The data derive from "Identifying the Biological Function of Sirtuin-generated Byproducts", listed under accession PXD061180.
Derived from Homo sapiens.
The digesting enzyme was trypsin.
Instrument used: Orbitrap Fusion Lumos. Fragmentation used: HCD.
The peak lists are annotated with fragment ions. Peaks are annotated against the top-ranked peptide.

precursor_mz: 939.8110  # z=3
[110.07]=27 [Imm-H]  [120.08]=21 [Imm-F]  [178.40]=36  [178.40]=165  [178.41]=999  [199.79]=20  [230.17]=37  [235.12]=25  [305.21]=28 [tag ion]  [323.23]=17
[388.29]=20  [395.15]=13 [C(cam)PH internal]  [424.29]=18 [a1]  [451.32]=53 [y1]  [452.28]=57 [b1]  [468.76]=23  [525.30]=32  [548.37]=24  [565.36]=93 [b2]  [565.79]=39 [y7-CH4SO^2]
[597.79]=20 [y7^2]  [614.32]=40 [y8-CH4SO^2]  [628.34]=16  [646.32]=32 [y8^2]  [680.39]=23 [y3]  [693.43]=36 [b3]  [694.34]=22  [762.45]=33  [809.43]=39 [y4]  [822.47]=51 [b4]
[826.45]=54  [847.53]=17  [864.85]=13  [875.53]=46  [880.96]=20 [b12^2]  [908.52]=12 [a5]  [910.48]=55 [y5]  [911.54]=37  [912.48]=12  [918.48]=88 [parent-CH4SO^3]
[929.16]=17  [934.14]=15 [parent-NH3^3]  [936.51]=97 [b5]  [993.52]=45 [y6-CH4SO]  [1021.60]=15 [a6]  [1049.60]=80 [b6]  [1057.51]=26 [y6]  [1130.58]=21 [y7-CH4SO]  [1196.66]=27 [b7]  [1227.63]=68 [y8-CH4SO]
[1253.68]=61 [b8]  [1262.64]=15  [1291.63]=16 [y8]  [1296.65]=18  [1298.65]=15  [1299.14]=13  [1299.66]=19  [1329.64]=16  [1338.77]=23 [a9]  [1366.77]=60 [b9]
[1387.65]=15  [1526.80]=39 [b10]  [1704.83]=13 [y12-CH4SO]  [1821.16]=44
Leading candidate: (tmtpro)-FIQENIFGIC(cam)PHM(ox)TEDNK(tmtpro) (confidence 99%)
Formula: C112[13C]14H195N27[15N]4O37S2
Error: -0.4 ppm
Explained intensity: 43%
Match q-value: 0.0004
From protein: Protein disulfide-isomerase A3 (PDIA3, P30101)
Taxon: Homo sapiens
Neutral mass: 2816.411 Da
Stretches of unproven order: D16-N17